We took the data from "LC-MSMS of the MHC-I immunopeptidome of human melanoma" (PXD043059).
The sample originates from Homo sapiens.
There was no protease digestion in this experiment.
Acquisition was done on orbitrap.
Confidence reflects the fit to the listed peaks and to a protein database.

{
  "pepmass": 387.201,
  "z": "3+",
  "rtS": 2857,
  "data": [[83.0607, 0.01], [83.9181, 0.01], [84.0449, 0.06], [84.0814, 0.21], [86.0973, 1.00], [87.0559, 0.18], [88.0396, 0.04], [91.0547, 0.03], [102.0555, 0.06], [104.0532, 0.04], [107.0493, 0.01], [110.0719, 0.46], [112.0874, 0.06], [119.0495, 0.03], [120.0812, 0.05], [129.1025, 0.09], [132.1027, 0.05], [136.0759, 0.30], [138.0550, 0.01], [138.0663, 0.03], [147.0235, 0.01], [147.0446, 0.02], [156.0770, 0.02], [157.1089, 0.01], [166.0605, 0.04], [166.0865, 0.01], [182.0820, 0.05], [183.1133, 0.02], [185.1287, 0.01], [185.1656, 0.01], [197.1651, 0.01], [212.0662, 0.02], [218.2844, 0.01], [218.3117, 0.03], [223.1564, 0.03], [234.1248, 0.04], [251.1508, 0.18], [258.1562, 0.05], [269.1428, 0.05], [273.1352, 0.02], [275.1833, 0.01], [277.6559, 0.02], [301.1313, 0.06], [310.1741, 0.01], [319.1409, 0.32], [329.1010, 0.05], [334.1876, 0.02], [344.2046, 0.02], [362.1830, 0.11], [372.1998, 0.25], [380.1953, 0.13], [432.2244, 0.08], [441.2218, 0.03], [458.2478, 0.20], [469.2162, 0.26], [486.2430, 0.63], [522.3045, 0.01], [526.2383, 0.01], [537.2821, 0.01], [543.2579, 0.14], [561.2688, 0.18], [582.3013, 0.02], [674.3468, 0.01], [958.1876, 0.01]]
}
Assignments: y1 = 182.0820; y2 = 319.1409; y3 = 432.2244; y4 = 561.2688; y5 = 674.3468; b2 = 258.1562; b3 = 372.1998; b4 = 486.2430; y2-H2O = 301.1313; y4-H2O = 543.2579; b4-NH3 = 469.2162; b5-NH3 = 582.3013; a3 = 344.2046; a4 = 458.2478; internal LH-CO = 223.1564; internal LH = 251.1508; internal ELH-H2O = 362.1830; internal ELH = 380.1953; Imm-E-H2O = 84.0449; Imm-L/I = 86.0973; Imm-N = 87.0559; Imm-E = 102.0555; Imm-H = 110.0719; Imm-R-NH3 = 112.0874; Imm-Y = 136.0759
Interpretation: RTNNIELHY (99%)
Monoisotopic mass: 1158.5782 Da
Matched intensity: 81%
Backbone bonds with an ion: 7 of 8
Source protein: Integrator complex subunit 13 (INTS13, Q9NVM9)
Taxon: Homo sapiens
Neutral mass: 1158.581 Da
Order taken from the database: R1-T2